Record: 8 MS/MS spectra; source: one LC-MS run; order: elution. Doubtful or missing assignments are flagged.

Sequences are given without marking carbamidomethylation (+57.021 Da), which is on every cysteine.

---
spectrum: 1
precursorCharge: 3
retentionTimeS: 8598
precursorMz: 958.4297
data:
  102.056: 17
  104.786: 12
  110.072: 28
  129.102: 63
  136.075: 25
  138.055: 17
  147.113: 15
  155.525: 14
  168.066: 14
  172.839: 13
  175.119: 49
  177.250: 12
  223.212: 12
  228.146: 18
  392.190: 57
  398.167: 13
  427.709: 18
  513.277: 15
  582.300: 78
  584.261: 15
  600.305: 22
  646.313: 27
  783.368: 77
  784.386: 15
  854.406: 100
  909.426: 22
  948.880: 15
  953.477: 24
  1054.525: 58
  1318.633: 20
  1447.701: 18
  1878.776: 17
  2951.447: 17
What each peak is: 175.119 (y(1) +R), 646.313 (y(5)), 783.368 (y(6) +H), 392.190 (y(6)^2), 854.406 (y(7) +A), 427.709 (y(7)^2), 953.477 (y(8) +V), 1054.525 (y(9) +T), 1318.633 (y(11) +TY), 228.146 (b(2) +RA), 513.277 (b(5) +PST), 600.305 (b(6) +S), 784.386 (b(8) +PS), 582.300 (b(6)-H2O), 102.056 (imm. E), 110.072 (imm. H), 136.075 (imm. Y)
Best hit: RAPSTSPSFEGT(ph)QETYTVAHEENVR
Confidence: low
Alternative assignments: RAPSTSPS(ph)FEGTQETYTVAHEENVR, very low; RAPSTS(ph)PSFEGTQETYTVAHEENVR, very low
Species: Homo sapiens

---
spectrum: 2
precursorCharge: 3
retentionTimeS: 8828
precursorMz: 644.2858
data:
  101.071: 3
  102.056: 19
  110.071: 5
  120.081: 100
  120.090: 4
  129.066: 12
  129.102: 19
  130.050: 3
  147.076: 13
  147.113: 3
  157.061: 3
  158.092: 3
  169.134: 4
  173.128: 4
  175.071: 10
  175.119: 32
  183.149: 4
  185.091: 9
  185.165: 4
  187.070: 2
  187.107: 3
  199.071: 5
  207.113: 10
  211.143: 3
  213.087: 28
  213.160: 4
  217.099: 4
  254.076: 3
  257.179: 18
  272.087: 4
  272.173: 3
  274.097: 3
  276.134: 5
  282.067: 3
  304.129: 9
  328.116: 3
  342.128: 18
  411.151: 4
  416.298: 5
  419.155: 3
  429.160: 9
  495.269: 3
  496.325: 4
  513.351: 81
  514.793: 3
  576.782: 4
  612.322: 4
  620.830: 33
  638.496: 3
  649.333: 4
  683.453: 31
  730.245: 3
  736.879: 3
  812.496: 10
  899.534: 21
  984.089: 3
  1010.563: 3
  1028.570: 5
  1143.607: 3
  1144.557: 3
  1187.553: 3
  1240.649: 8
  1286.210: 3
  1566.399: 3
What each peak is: 175.119 (y(1) +R), 416.298 (y(3) +LK), 513.351 (y(4) +P), 257.179 (y(4)^2), 683.453 (y(6) +GI), 812.496 (y(7) +E), 899.534 (y(8) +S), 1028.570 (y(9) +E), 514.793 (y(9)^2), 1143.607 (y(10) +D), 1240.649 (y(11) +P), 620.830 (y(11)^2), 175.071 (b(2) +SS), 158.092 (y(1)-NH3), 496.325 (y(4)-NH3), 1010.563 (y(9)-H2O), 612.322 (y(11)-NH3^2), 157.061 (b(2)-H2O), 304.129 (b(3)-H2O), 147.076 (a(2)), 183.149 (internal IP-CO), 185.091 (internal DP-CO), 187.070 (internal EG), 211.143 (internal IP), 213.087 (internal DP), 328.116 (internal DPD), 342.128 (internal PDE), 429.160 (internal PDES), 102.056 (imm. E), 120.081 (imm. F)
Best hit: SSFSS(ph)DPDESEGIPLKR
Confidence: low
Alternative assignments: SSFS(ph)SDPDESEGIPLKR, low; SS(ph)FSSDPDESEGIPLKR, very low
Species: Homo sapiens

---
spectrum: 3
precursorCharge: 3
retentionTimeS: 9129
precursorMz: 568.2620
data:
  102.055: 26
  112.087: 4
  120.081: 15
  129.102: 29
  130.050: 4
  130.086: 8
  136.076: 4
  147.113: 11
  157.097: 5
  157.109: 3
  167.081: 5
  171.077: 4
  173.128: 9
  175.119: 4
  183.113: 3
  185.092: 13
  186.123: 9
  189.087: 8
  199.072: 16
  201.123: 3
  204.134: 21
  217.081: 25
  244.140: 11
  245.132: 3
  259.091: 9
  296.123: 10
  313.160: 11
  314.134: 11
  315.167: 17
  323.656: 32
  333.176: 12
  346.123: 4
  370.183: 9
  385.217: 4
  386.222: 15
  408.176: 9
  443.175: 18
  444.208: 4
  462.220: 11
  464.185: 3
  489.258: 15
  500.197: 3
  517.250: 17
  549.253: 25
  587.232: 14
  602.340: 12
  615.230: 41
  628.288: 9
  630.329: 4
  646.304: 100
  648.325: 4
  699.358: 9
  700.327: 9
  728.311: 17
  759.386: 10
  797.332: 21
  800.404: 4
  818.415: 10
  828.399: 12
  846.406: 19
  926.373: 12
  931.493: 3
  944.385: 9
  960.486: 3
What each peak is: 147.113 (y(1) +K), 204.134 (y(2) +G), 333.176 (y(3) +E), 462.220 (y(4) +E), 549.253 (y(5) +S), 646.304 (y(6) +P), 323.656 (y(6)^2), 759.386 (y(7) +L), 244.140 (b(2) +RS), 615.230 (b(5) +S(ph)GF), 728.311 (b(6) +I), 408.176 (b(7)^2 +S), 944.385 (b(8) +E), 129.102 (y(1)-H2O), 130.086 (y(1)-NH3), 186.123 (y(2)-H2O), 315.167 (y(3)-H2O), 444.208 (y(4)-H2O), 628.288 (y(6)-H2O), 313.160 (b(3)-H3PO4), 370.183 (b(4)-H3PO4), 517.250 (b(5)-H3PO4), 630.329 (b(6)-H3PO4), 797.332 (b(7)-H2O), 846.406 (b(8)-H3PO4), 926.373 (b(8)-H2O), 464.185 (b(8)-NH3^2), 587.232 (a(5)), 157.097 (internal PS-CO), 167.081 (internal PS-H2O), 173.128 (internal IS-CO), 183.113 (internal IS-H2O), 185.092 (internal PS), 189.087 (internal SE-CO), 199.072 (internal SE-H2O), 201.123 (internal IS), 217.081 (internal SE), 259.091 (internal EE), 296.123 (internal PSE-H2O), 314.134 (internal PSE), 346.123 (internal SEE), 443.175 (internal PSEE), 500.197 (internal PSEEG), 102.055 (imm. E), 112.087 (imm. R-NH3), 120.081 (imm. F)
Best hit: RSS(ph)GFISELPSEEGK
Confidence: fairly high
Alternative assignments: RS(ph)SGFISELPSEEGK, very low
Species: Homo sapiens; Residues the ladder does not order: R1-S2, S3-F5

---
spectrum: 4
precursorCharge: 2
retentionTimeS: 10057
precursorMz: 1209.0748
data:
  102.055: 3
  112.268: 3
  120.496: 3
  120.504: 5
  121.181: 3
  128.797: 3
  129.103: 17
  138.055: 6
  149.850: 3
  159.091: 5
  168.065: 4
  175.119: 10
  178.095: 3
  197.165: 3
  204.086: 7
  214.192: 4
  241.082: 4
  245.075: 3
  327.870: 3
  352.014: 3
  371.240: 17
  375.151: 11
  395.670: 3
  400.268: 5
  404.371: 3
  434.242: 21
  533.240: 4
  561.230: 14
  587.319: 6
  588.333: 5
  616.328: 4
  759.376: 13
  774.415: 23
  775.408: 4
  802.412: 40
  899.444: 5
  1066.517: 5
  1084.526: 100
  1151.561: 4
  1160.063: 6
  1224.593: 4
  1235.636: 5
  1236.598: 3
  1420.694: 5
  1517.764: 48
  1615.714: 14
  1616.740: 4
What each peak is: 175.119 (y(1) +R), 371.240 (y(3) +PV), 587.319 (y(5) +SE), 1084.526 (y(10)), 1615.714 (y(15)), 616.328 (b(6)), 802.412 (b(7) +W), 1066.517 (y(10)-H2O), 1224.593 (y(12)-H3PO4), 1420.694 (y(14)-H3PO4), 1517.764 (y(15)-H3PO4), 759.376 (y(15)-H3PO4^2), 1235.636 (b(12)-H3PO4), 214.192 (a(2)), 588.333 (a(6)), 774.415 (a(7)), 1160.063 (prec-H3PO4^2), 375.151 (internal SSEA), 102.055 (imm. E), 159.091 (imm. W)
Best hit: KISSEAWPPVGT(ph)PPSSESEPVR
Confidence: fairly high
Species: Homo sapiens; Residues the ladder does not order: K1-A6, P8-T12, P13-E17, S18-E19, P20-V21

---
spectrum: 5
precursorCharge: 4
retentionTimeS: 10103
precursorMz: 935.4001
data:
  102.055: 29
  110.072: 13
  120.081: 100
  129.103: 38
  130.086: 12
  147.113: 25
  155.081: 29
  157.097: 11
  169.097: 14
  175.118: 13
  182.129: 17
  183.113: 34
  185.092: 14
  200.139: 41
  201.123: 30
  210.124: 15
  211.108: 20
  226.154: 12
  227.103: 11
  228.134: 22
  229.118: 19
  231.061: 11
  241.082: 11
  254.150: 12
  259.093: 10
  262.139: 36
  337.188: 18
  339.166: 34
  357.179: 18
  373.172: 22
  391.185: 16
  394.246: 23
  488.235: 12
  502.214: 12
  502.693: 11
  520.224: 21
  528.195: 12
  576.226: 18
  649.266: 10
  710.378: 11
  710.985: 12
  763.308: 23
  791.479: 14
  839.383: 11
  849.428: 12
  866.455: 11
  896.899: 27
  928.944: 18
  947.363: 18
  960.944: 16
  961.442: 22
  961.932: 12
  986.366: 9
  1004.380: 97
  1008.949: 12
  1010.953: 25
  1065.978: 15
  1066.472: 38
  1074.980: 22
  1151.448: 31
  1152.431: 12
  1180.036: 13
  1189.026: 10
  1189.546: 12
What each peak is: 147.113 (y(1) +K), 262.139 (y(2) +D), 391.185 (y(3) +E), 520.224 (y(4) +E), 649.266 (y(5) +E), 763.308 (y(6) +N), 228.134 (b(2) +QV), 357.179 (b(3) +E), 1074.980 (b(20)^2), 1189.026 (b(22)^2 +ID), 129.103 (y(1)-H2O), 130.086 (y(1)-NH3), 373.172 (y(3)-H2O), 502.214 (y(4)-H2O), 947.363 (y(8)-H3PO4), 1004.380 (y(9)-H3PO4), 502.693 (y(9)-H3PO4^2), 1151.448 (y(10)-H3PO4), 576.226 (y(10)-H3PO4^2), 210.124 (b(2)-H2O), 211.108 (b(2)-NH3), 339.166 (b(3)-H2O), 1008.949 (b(19)-NH3^2), 1065.978 (b(20)-H2O^2), 1066.472 (b(20)-NH3^2), 1180.036 (b(22)-H2O^2), 200.139 (a(2)), 169.097 (internal PA), 201.123 (internal VE-CO), 226.154 (internal KP), 227.103 (internal EP), 229.118 (internal VE), 231.061 (internal DD), 241.082 (internal EE-H2O), 259.093 (internal EE), 394.246 (internal PPAK), 528.195 (internal PAEDD), 102.055 (imm. E), 120.081 (imm. F)
Best hit: QVEPPAKKPATPAEDDEDDDIDLFGS(ph)DNEEEDK
Confidence: fairly high
Species: Homo sapiens; Residues the ladder does not order: Q1-V2, P4-D20, I21-D22, L23-D27

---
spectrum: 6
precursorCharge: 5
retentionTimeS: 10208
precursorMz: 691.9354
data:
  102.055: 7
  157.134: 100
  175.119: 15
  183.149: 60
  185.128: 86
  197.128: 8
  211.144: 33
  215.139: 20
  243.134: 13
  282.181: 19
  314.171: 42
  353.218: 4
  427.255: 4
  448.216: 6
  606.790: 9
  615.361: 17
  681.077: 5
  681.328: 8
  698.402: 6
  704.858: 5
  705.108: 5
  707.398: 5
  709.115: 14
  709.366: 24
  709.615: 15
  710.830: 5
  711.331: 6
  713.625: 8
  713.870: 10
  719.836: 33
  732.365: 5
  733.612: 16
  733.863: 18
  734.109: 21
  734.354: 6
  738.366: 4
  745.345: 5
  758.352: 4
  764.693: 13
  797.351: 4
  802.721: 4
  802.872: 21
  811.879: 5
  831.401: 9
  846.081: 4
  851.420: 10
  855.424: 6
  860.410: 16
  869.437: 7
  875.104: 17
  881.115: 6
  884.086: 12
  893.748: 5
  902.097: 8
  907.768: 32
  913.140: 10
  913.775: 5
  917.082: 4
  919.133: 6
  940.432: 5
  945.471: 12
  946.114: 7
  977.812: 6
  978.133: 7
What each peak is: 175.119 (y(1) +R), 448.216 (y(4) +GSE), 745.345 (y(7) +PAE), 606.790 (y(11)^2), 719.836 (y(13)^2 +PE), 797.351 (y(20)^3), 940.432 (y(25)^3), 185.128 (b(2) +AL), 314.171 (b(3) +E), 427.255 (b(4) +L), 710.830 (y(13)-H2O^2), 711.331 (y(13)-NH3^2), 802.872 (y(15)-H3PO4^2), 157.134 (a(2)), 282.181 (internal PLA), 353.218 (internal PLAA), 102.055 (imm. E)
Best hit: ALELPLAASSIPRPRT(ph)PS(ph)PESHRSPAEGSER
Confidence: very low
Alternative assignments: ALELPLAAS(ph)SIPRPRTPS(ph)PESHRSPAEGSER, very low; ALELPLAASS(ph)IPRPRTPS(ph)PESHRSPAEGSER, very low; ALELPLAAS(ph)SIPRPRT(ph)PSPESHRSPAEGSER, very low

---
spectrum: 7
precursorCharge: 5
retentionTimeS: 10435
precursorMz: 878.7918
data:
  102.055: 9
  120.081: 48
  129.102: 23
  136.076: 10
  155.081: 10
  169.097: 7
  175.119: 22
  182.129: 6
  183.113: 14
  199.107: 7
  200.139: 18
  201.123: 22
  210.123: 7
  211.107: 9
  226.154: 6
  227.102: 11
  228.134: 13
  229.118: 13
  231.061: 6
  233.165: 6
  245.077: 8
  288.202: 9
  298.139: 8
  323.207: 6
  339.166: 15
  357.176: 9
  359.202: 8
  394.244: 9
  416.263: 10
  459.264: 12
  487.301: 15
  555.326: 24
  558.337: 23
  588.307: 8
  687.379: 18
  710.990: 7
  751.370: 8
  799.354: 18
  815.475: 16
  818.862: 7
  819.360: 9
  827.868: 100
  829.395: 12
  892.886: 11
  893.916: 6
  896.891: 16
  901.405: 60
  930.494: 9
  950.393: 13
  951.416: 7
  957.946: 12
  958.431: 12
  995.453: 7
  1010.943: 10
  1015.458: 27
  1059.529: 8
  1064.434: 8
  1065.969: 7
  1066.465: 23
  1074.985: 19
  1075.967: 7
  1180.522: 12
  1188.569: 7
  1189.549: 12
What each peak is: 175.119 (y(1) +R), 288.202 (y(2) +L), 416.263 (y(3) +Q), 487.301 (y(4) +A), 558.337 (y(5) +A), 687.379 (y(6) +E), 815.475 (y(7) +K), 930.494 (y(8) +D), 1059.529 (y(9) +E), 1188.569 (y(10) +E), 211.107 (b(2) +(pyro)-QV), 829.395 (b(16)^2), 893.916 (b(17)^2 +E), 1066.465 (b(20)^2 +DDD), 1180.522 (b(22)^2 +ID), 950.393 (y(16)-H2O^2), 1064.434 (y(18)-H2O^2), 183.113 (a(2)), 298.139 (internal PAE), 394.244 (internal PPAK), 102.055 (imm. E), 120.081 (imm. F)
Best hit: (pyro)-QVEPPAKKPATPAEDDEDDDIDLFGS(ph)DNEEEDKEAAQLR
Confidence: fairly high
Species: Homo sapiens; Residues the ladder does not order: Q1-V2, E3-D16, I21-D22, L23-E29

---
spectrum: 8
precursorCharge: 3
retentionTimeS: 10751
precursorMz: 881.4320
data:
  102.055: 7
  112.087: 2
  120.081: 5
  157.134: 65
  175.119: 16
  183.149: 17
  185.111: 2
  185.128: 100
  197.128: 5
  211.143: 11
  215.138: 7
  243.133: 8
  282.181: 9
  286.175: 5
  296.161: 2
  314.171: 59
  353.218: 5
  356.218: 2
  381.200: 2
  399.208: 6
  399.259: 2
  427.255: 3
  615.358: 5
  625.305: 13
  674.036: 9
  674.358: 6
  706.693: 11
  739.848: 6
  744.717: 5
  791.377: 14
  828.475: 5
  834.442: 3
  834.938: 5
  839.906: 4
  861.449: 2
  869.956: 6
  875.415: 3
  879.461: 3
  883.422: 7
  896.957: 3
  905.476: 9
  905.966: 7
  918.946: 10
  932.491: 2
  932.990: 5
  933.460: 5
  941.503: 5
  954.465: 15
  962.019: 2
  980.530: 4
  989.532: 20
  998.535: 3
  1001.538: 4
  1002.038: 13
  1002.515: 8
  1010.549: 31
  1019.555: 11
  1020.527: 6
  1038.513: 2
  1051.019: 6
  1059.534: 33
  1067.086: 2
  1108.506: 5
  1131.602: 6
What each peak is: 175.119 (y(1) +R), 399.208 (y(3) +SH), 625.305 (y(5) +PE), 185.128 (b(2) +AL), 314.171 (b(3) +E), 427.255 (b(4) +L), 381.200 (y(3)-H2O), 791.377 (y(7)-H3PO4), 739.848 (y(12)-H3PO4^2), 839.906 (y(14)-H3PO4^2), 883.422 (y(15)-H3PO4^2), 918.946 (y(16)-H3PO4^2), 954.465 (y(17)-H3PO4^2), 1059.534 (y(19)-H3PO4^2), 296.161 (b(3)-H2O), 828.475 (b(16)-H3PO4^2), 157.134 (a(2)), 286.175 (a(3)), 399.259 (a(4)), 183.149 (internal LP-CO), 211.143 (internal LP), 215.138 (internal LE-CO), 243.133 (internal LE), 282.181 (internal PLA), 353.218 (internal PLAA), 356.218 (internal LEL), 102.055 (imm. E), 112.087 (imm. R-NH3)
Best hit: ALELPLAASSIPRPRT(ph)PS(ph)PESHR
Confidence: fairly high
Species: Homo sapiens; Residues the ladder does not order: A1-L2, P5-S18, P19-E20, S21-H22

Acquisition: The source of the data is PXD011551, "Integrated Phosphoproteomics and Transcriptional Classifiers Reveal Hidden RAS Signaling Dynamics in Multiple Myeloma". Taxonomy: Homo sapiens. Experimental condition: health: multiple myeloma; strain: MM.1S; extract: phosphopeptide enrichment (Fe3+-IMAC). For digestion, trypsin was used. Instrument: Q Exactive Plus, HCD.